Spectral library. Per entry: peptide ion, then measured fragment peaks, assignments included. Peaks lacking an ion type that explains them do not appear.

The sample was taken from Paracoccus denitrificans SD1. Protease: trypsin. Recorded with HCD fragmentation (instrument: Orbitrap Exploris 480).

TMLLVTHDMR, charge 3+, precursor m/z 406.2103
1. 86.097; 100 (Imm-L/I)
2. 104.053; 28 (Imm-M)
3. 110.072; 14 (Imm-H)
4. 173.129; 6 (int. VT-CO)
5. 175.119; 21 (y1)
6. 185.165; 20 (int. LV-CO)
7. 199.180; 50 (int. LL-CO)
8. 201.123; 5 (int. VT)
9. 205.100; 76 (a2)
10. 213.160; 7 (int. LV)
11. 217.136; 15 (int. ML-CO)
12. 227.175; 38 (int. LL)
13. 233.096; 22 (b2)
14. 239.114; 2 (int. TH)
15. 245.132; 14 (int. ML)
16. 253.093; 6 (int. HD)
17. 279.626; 19 (y4^2+)
18. 306.159; 54 (y2)
19. 321.145; 2 (y5-H2O^2+)
20. 330.150; 30 (y5^2+)
21. 354.139; 5 (int. THD)
22. 379.684; 23 (y6^2+)
23. 421.187; 13 (y3)
24. 436.226; 15 (y7^2+)
25. 453.208; 2 (int. VTHD)
26. 492.768; 10 (y8^2+)
27. 558.242; 19 (y4)
28. 659.292; 60 (y5)
29. 758.361; 43 (y6)
30. 871.447; 14 (y7)
Posterior probability: 85%
Alternative assignments: TMILVTHDMR (confidence 15%)